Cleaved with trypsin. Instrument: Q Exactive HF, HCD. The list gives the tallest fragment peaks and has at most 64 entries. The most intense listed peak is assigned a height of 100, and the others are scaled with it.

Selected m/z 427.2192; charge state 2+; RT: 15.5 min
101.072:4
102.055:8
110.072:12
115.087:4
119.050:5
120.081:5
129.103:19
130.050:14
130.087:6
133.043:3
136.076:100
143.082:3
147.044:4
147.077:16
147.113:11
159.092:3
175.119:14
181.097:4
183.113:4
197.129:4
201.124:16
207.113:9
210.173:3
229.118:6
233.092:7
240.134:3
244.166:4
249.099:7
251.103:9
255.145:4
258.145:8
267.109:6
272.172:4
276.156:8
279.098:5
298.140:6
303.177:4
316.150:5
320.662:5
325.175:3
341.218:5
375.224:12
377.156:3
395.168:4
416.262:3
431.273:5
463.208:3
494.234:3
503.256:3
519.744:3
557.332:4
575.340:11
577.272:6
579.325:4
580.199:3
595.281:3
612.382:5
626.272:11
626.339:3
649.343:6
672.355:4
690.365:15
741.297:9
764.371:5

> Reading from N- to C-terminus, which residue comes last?
Lysine [K].

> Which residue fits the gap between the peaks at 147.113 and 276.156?
They sit 129.043 apart, and that matches glutamate (E) (residue mass 129.043).

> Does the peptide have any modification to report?
Modifications to report: none.

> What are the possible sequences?
1. YDTVVEK 98%

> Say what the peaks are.
102.055 (immonium E) | 129.103 (y1-18) | 130.087 (y1-17) | 136.076 (immonium Y) | 147.113 (y1) | 251.103 (a2) | 258.145 (y2-18) | 276.156 (y2) | 279.098 (b2) | 298.140 (int DTV-18) | 316.150 (int DTV) | 375.224 (y3) | 557.332 (y5-18) | 575.340 (y5) | 672.355 (y6-18) | 690.365 (y6)

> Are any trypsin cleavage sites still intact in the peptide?
Count: 0.